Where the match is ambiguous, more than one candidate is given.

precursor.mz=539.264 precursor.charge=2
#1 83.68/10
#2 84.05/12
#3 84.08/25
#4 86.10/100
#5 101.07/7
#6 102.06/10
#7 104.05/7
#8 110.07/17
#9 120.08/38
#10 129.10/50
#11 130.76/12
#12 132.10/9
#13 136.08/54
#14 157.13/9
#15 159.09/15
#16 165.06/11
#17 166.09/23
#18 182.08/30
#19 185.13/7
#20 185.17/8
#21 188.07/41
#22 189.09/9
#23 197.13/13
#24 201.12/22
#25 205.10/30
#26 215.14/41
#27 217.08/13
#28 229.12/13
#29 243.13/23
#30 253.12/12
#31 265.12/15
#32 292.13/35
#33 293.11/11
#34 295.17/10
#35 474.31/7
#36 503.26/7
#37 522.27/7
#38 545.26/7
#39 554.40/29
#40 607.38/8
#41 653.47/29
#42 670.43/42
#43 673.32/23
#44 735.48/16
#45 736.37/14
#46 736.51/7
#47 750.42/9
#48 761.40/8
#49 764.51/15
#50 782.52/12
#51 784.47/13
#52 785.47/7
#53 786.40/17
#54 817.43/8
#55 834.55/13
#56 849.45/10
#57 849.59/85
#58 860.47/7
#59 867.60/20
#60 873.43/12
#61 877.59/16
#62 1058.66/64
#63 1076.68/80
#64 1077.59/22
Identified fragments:
84.05  Imm-E-H2O
84.08  Imm-K-NH3
86.10  Imm-L/I
101.07  Imm-Q
102.06  Imm-E
159.09  Imm-W
205.10  y1+
292.13  y2+
545.26  b5+
673.32  b6+
786.40  b7+
873.43  b8+
Leading candidate: KESEAQISW (prob. 0.99)
Chemical formula: C47H72N12O17 | Cleavages seen: 4 of 8 | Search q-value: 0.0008 | Neutral mass: 1076.513 Da | Order not fixed by the main ion series: K1-A5
Likely also present: ELVKKIAIY (2+), giving y1+ 182.08, b2+ 243.13, y2+ 295.17, y5+ 607.38, y6+ 735.48, b7+ 782.52, y7+ 834.55

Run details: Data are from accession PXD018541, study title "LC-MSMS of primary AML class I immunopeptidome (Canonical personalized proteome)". Sample from Homo sapiens. Recorded for this sample: material: xenograft tumor from NSG mouse; clinical group: acute myeloid leukemia; extract: MHC class I peptides. Digestion protocol: none (no protease). These spectra were measured on Q Exactive HF.